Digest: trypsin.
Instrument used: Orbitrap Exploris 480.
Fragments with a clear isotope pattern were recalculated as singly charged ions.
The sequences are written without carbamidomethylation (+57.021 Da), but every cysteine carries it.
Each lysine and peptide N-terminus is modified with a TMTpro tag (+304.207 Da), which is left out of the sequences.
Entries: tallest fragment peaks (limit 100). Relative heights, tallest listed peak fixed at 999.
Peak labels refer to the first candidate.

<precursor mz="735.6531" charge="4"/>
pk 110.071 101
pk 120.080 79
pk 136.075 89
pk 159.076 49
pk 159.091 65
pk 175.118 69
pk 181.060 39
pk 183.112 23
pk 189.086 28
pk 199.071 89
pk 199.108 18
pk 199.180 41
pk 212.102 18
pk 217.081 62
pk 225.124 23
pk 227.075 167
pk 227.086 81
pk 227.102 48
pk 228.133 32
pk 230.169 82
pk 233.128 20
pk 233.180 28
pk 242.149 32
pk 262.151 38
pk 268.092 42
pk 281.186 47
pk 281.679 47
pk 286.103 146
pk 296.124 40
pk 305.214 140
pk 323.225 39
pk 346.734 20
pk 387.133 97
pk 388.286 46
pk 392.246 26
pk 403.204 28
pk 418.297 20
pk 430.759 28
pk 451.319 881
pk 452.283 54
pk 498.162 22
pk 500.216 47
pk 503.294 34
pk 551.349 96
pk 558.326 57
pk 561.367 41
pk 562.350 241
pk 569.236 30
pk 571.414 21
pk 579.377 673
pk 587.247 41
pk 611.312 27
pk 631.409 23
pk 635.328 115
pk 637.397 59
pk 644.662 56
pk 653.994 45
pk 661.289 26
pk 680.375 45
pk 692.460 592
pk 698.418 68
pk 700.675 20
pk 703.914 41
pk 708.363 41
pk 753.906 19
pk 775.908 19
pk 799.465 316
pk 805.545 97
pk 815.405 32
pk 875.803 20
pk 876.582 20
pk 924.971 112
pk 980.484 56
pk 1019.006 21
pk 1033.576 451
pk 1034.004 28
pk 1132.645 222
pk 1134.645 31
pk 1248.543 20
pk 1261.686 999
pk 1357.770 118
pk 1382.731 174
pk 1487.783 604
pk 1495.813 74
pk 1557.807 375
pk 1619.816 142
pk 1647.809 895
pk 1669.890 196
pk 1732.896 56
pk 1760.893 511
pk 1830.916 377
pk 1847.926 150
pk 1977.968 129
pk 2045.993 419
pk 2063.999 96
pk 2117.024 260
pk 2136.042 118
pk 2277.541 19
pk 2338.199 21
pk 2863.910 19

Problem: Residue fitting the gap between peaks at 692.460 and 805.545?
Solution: A difference of 113.085 is observed; it matches leucine or isoleucine (L/I), residue mass 113.084.

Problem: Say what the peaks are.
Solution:
y1	451.32
y2	579.38
y3	692.46
y3(2+)	346.73
y4	805.55
y5	876.58
b1	452.28
b2	551.35
b3	698.42
b4	799.47
b6	1033.58
b7	1132.65
b8	1261.69
b10	1487.78
b11	1647.81
b12	1760.89
b13	1847.93
b15	2064.00
y2-H2O	561.37
y2-NH3	562.35
y2-NH3(2+)	281.68
b11-H2O(2+)	815.41
b15-H2O	2045.99
b16-H2O	2117.02
a11	1619.82
a12	1732.90
int(SA)	159.08
int(SE-CO)	189.09
int(SE-H2O)	199.07
int(TP)	199.11
int(SE)	217.08
int(EP)	227.10
int(LQ)	242.15
int(PEC)	387.13
int(PECL)	500.22
int(PECLS)	587.25
immonium H	110.07
immonium F	120.08
tag ion	305.21

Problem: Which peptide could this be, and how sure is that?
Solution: FVFTPHVEPECLSESAILQK
How sure: 0.99

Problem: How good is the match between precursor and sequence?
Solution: The m/z should be 735.6513 in theory, so the error is +2.5 ppm.

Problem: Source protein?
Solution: Fatty acid synthase (Fasn, P12785), residues 1118 to 1137.

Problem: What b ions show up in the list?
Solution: b1, b2, b3, b4, b6, b7, b8, b10, b11, b12, b13 and b15.